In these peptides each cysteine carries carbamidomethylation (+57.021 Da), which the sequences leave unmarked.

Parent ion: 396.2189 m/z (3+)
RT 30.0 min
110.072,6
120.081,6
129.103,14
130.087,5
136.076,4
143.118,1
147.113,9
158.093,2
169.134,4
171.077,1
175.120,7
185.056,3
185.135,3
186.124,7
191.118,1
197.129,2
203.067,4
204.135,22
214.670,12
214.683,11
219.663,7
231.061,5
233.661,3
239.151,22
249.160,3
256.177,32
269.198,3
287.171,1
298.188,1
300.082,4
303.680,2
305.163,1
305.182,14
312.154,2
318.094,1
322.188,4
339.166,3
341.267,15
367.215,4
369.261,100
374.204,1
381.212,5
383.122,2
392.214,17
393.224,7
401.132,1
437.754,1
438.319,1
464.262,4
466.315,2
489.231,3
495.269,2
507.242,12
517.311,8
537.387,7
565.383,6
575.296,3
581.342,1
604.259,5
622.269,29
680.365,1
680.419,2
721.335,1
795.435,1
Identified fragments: b2-NH3++ = 120.081 | y1-H2O = 129.103 | y1-NH3 = 130.087 | y1 = 147.113 | int(PV-CO) = 169.134 | int(DS-H2O) = 185.056 | b3++ = 185.135 | y2-H2O = 186.124 | int(PV) = 197.129 | int(DS) = 203.067 | y2 = 204.135 | int(DD) = 231.061 | b4++ = 233.661 | b2-NH3 = 239.151 | b2 = 256.177 | y3-H2O = 287.171 | int(DDS-H2O) = 300.082 | y3 = 305.182 | int(PVD) = 312.154 | int(DDS) = 318.094 | a3 = 341.267 | b3 = 369.261 | y4-H2O = 374.204 | y4 = 392.214 | a4 = 438.319 | b4 = 466.315 | y5-H2O = 489.231 | y5 = 507.242 | a5 = 537.387 | b5 = 565.383 | y6-H2O = 604.259 | y6 = 622.269 | y7 = 721.335 | b7 = 795.435
Proposed peptide: VRLPVDDSTGK
Confidence in the match: 0.99
Modified residues: none
Calculated mass: 1185.6354 Da
Mass error: -0.4 ppm
Species: Homo sapiens
Order taken from the database: V1-R2

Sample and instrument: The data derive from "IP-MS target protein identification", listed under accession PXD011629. The sample: material: SDS-PAGE gel band of immunoprecipitate; treatment: immunoprecipitation with monoclonal antibody; extract: antibody pull-down, in-gel digest. The proteins underwent trypsin digestion. MS2 fragmentation method: HCD.